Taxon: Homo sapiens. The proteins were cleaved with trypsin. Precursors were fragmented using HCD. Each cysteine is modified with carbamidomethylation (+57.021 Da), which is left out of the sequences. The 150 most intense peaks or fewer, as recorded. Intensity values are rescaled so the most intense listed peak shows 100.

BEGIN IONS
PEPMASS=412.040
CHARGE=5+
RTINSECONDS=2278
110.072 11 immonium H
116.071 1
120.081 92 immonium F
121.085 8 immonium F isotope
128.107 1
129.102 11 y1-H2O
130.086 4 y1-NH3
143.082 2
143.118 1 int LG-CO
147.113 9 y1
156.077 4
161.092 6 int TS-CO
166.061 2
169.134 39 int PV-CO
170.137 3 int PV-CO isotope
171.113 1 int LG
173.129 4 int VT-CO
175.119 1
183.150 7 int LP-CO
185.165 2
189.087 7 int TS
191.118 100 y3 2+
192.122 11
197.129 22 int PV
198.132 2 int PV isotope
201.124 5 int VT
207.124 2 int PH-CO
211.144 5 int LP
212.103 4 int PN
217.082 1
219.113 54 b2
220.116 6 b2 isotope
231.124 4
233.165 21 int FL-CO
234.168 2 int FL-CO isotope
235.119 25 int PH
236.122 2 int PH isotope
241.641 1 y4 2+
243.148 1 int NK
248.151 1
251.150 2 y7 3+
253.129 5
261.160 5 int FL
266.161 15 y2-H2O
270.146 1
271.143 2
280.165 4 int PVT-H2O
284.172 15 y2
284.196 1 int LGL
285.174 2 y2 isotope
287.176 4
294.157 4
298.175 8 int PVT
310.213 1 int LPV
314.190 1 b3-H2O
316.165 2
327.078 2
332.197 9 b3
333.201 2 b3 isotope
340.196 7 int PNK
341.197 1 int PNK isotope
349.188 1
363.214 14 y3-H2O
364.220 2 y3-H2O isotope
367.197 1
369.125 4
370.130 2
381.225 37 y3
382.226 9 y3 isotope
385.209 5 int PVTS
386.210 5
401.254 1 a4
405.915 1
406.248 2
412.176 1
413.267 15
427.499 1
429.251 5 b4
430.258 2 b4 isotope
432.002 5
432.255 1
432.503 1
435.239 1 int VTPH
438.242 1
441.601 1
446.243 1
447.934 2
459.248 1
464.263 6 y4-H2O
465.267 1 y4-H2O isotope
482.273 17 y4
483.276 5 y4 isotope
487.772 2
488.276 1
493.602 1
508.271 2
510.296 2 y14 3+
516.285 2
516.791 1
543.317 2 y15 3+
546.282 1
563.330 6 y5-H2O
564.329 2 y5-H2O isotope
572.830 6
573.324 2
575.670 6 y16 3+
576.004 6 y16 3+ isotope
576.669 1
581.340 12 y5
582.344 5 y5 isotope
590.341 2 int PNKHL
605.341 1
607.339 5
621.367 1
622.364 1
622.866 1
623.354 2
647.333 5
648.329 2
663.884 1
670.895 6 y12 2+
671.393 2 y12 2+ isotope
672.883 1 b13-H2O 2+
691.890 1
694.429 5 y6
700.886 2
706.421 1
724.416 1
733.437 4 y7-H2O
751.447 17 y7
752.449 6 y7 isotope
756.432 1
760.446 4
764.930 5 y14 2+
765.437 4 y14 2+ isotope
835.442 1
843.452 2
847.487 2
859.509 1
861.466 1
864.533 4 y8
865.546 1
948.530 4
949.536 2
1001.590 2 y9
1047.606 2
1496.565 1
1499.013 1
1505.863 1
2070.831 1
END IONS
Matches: {"AFLPVTSPNKHLGLVTPHK": 0.99}
Mods: none | Formula: C96H154N26O24 | Calculated mass: 2055.1629 Da | Intensity explained: 81% | Organism: Homo sapiens | Stretches of unproven order: A1-F2, T6-S7, P8-K10